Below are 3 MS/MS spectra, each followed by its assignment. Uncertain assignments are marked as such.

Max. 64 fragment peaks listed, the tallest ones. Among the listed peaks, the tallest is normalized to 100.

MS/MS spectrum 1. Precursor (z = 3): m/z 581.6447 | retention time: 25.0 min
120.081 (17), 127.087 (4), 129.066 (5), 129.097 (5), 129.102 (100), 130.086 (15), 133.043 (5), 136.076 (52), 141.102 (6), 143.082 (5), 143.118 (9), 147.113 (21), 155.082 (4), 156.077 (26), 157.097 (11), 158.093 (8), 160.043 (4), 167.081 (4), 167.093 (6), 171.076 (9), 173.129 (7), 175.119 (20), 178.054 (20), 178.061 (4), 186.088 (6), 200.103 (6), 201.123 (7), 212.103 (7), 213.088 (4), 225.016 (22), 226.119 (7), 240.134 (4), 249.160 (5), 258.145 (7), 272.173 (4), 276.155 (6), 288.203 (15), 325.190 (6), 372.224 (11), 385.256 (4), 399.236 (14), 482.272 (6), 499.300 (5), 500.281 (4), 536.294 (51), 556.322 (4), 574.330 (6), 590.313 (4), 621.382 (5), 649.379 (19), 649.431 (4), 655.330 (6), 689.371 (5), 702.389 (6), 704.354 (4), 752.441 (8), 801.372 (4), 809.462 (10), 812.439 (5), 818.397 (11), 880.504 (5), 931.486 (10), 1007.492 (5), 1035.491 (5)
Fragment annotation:
y1: 147.11
y2: 276.16
y5: 590.31
y6: 704.35
y7: 818.40
y8: 931.49
b3: 399.24
b4: 536.29
b5: 649.38
b5++: 325.19
b6: 812.44
y1-H2O: 129.10
y1-NH3: 130.09
y2-H2O: 258.15
y7-NH3: 801.37
b2-NH3++: 127.09
a5: 621.38
imm Y: 136.08
What it could be:
* RLEHLYLNNNSIEK	near certain, 99%

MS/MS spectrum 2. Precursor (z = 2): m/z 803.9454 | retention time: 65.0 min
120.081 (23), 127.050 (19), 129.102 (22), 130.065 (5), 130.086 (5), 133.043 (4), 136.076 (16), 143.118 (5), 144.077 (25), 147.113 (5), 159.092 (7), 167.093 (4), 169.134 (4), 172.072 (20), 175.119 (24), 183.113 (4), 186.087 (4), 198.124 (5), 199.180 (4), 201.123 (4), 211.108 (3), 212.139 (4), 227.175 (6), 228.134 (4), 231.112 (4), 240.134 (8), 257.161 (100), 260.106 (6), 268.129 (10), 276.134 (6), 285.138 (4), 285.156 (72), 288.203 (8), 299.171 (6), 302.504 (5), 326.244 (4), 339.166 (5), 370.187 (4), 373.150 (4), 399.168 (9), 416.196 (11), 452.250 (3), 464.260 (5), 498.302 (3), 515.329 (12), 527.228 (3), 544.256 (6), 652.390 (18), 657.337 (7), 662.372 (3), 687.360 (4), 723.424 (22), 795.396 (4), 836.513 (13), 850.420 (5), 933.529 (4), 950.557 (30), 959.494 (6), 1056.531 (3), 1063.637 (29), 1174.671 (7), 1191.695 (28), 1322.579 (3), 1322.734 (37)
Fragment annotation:
y1: 175.12
y2: 288.20
y4: 515.33
y5: 652.39
y6: 723.42
y7: 836.51
y8: 950.56
y9: 1063.64
y10: 1191.70
y11: 1322.73
b1: 172.07
b2: 285.16
b3: 416.20
b4: 544.26
b5: 657.34
y4-NH3: 498.30
y8-NH3: 933.53
y10-NH3: 1174.67
b2-NH3: 268.13
b3-NH3: 399.17
b4-NH3: 527.23
a1: 144.08
a2: 257.16
internal IL-CO: 199.18
internal IL: 227.18
internal LN: 228.13
internal MQ: 260.11
internal NLA: 299.17
What it could be:
* (cam)-NLMQLNLAHNILR	likely, 80%

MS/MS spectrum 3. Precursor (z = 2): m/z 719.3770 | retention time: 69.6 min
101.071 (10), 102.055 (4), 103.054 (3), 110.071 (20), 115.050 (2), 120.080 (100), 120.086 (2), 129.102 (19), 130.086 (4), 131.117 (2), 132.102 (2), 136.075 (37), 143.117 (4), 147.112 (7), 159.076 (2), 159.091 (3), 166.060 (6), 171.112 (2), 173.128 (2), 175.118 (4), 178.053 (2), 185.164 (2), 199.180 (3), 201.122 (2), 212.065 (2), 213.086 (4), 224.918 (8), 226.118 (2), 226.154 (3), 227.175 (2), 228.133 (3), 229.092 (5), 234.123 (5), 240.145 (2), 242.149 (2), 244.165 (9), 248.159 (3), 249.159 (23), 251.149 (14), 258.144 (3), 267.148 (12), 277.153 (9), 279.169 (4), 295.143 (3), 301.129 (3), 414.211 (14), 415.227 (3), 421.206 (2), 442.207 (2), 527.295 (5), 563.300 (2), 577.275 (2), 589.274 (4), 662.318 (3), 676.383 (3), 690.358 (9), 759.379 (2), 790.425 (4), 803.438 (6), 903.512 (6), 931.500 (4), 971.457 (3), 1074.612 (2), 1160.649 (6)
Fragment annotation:
y1: 132.10
y2: 279.17
b2: 251.15
b3: 414.21
b4: 527.30
b5: 690.36
b6: 803.44
b7: 931.50
internal NN: 229.09
internal LQ: 242.15
internal YL-CO: 249.16
internal YL: 277.15
internal HY: 301.13
internal HYLY: 577.28
imm Q: 101.07
imm H: 110.07
imm F: 120.08
imm Y: 136.08
What it could be:
* IHYLYLQNNFI	near certain, 99%

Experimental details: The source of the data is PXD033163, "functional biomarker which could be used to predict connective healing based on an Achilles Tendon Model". organism=Homo sapiens. Tendon biopsies from patients with acute Achilles tendon rupture taken during surgical repair were profiled by label-free proteomics to find proteins prognostic of good versus poor 1-year patient-reported and functional outcome. The candidate eEF2 was then studied by gene silencing in fibroblasts. The sample was digested using trypsin. Fragmentation technique: HCD.